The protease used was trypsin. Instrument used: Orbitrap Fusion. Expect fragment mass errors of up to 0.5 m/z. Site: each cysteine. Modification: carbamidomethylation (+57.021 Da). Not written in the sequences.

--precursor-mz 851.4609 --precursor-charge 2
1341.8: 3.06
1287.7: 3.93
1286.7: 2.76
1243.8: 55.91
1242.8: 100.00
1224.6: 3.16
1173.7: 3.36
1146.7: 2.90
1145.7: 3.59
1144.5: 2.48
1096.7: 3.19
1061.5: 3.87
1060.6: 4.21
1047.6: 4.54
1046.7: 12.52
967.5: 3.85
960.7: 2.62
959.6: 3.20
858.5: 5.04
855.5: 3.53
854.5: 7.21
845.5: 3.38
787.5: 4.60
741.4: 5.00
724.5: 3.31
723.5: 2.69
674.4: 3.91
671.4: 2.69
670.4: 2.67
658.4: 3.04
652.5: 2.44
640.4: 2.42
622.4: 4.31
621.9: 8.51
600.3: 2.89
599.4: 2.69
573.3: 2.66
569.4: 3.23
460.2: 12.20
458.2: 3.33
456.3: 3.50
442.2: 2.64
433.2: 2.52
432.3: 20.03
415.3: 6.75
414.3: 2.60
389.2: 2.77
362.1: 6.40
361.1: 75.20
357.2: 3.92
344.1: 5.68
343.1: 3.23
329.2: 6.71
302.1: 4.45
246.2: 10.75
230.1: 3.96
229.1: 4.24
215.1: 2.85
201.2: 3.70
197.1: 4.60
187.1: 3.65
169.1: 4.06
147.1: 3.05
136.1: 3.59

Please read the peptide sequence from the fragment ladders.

At charge 2+, a precursor m/z of 851.4609 gives a neutral mass of 1700.907 Da.

Start at 19.018 (water plus a proton) and follow the y series from the C-terminus:
y1 147.1: +128.1 = K/Q
y3 389.2: +242.1 = perhaps E + L/I, or K/Q + N (order unknown)
y5 573.3: +184.1 = perhaps A + L/I, or P + S (order unknown)
y6 674.4: +101.1 = T
y7 787.5: +113.1 = L/I
y8 858.5: +71.0 = A
y9 959.6: +101.1 = T
y10 1046.7: +87.1 = S
y11 1145.7: +99.0 = V
y12 1242.8: +97.1 = P
y13 1341.8: +99.0 = V
Delta (MH+ - last y): 360.1 = a stretch of undetermined residues

The b ions, taken from the N-terminus, build up from a proton (1.007):
b2 246.2: +245.2 = perhaps M + N (order unknown)
b3 361.1: +114.9 = D
b4 460.2: +99.1 = V

Partial sequence: <245.2>DVPVSTALT<184.1><242.1>(K/Q). Read L as L or I.

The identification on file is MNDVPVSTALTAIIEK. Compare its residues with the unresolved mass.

MN accounts for the 245.2 gap (calc. 245.083).
AI accounts for the 184.1 gap (calc. 184.121).
IE accounts for the 242.1 gap (calc. 242.127).
Whole peptide: calculated 1700.902 Da, measured 1700.907.

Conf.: 99%
Fragment annotation:
147.1: y1
389.2: y3
573.3: y5
674.4: y6
787.5: y7
858.5: y8
959.6: y9
1046.7: y10
1145.7: y11
1242.8: y12
621.9: y12(2+)
1341.8: y13
671.4: y13(2+)
246.2: b2
361.1: b3
460.2: b4
229.1: b2-NH3
343.1: b3-H2O
344.1: b3-NH3
442.2: b4-H2O
432.3: a4
362.1: b3 M+1
1047.6: y10 M+1
1146.7: y11 M+1
1243.8: y12 M+1